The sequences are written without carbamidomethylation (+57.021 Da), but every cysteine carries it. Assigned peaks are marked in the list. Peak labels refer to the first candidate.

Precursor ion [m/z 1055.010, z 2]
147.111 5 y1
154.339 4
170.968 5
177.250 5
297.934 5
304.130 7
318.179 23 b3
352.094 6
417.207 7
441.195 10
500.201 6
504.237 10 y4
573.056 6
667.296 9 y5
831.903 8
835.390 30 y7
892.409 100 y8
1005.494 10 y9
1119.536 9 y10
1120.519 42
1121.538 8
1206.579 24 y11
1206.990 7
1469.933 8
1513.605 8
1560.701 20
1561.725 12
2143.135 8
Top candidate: FGLLDQDLSNIGPAYDNQK isolated at M+1
Posterior probability: 60%
Also possible: FGLLDQ(+0.98)DLSNIGPAYDNQK - 30%
Protein: Set1/Ash2 histone methyltransferase complex subunit ASH2 (ASH2L, Q9UBL3) | Residues: 254-272 | Organism: Homo sapiens

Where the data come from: Sample source (organism): Homo sapiens. For digestion, trypsin was used. Fragmentation: HCD.